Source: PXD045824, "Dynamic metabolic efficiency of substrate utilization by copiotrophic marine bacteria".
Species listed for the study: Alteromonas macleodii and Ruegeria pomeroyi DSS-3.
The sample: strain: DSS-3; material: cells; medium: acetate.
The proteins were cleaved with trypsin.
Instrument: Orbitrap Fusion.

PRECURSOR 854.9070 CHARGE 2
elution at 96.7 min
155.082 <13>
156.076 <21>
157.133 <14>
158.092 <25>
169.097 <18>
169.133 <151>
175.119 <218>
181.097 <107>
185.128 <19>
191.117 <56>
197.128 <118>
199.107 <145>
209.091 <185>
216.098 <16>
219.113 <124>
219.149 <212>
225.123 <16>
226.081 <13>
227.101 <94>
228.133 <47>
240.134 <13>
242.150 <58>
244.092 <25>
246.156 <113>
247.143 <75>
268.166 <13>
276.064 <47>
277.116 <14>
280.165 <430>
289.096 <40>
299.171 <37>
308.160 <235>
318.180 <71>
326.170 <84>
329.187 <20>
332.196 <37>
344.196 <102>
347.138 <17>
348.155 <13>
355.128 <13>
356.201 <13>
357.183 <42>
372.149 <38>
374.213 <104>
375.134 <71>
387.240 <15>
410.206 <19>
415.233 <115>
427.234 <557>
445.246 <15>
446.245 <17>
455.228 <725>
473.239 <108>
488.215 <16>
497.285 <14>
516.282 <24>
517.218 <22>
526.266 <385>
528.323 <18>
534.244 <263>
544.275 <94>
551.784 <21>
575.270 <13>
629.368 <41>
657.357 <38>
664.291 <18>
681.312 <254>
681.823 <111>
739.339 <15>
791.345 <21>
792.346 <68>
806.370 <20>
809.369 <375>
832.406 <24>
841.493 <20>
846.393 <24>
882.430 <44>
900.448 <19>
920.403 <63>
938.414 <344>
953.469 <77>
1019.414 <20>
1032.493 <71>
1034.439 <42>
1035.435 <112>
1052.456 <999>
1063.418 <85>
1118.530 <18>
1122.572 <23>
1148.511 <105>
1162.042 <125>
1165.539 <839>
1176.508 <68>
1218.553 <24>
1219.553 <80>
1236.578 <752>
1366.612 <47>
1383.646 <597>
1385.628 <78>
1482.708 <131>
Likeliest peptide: EPVFALNEQFC[Carbamidomethyl]QAR
Chance of being right: 0.99
Modifications: carbamidomethylation on C11
Chemical formula: C75H113N21O23S
Theoretical neutral mass: 1707.8039 Da
Bond coverage: 12 of 13
Source protein: Peptidoglycan binding-like domain-containing protein (SPO2746, Q5LPV3)
Residues: 242-255
Species: Ruegeria pomeroyi
Stretches of unproven order: E1-P2
Fragment ions: y(1) = 175.119, y(2) = 246.156, y(3) = 374.213, y(4) = 534.244, y(5) = 681.312, y(6) = 809.369, y(7) = 938.414, y(8) = 1052.456, y(9) = 1165.539, y(10) = 1236.578, y(11) = 1383.646, y(12) = 1482.708, b(2) = 227.101, b(3) = 326.170, b(4) = 473.239, b(5) = 544.275, b(6) = 657.357, b(8) = 900.448, y(1)-NH3 = 158.092, y(3)-H2O = 356.201, y(4)-NH3 = 517.218, y(5)-NH3 = 664.291, y(6)-NH3 = 792.346, y(7)-H2O = 920.403, y(8)-H2O = 1034.439, y(8)-NH3 = 1035.435, y(9)-NH3 = 1148.511, y(10)-NH3 = 1219.553, y(11)-NH3 = 1366.612, b(2)-H2O = 209.091, b(3)-H2O = 308.160, b(4)-H2O = 455.228, b(5)-H2O = 526.266, b(8)-H2O = 882.430, a(2) = 199.107, a(4) = 445.246, a(5) = 516.282, a(6) = 629.368, precursor-NH3++ = 846.393, AL-CO internal = 157.133, PV-CO internal = 169.133, AL internal = 185.128, FA-CO internal = 191.117, PV internal = 197.128, NE-CO internal = 216.098, FA internal = 219.113, VF-CO internal = 219.149, NE-H2O internal = 226.081, LN internal = 228.133, NE internal = 244.092, VF internal = 247.143, C[Carbamidomethyl]Q internal = 289.096, ALN internal = 299.171, VFA internal = 318.180, FAL internal = 332.196, PVF internal = 344.196, NEQ internal = 372.149, PVFA internal = 415.233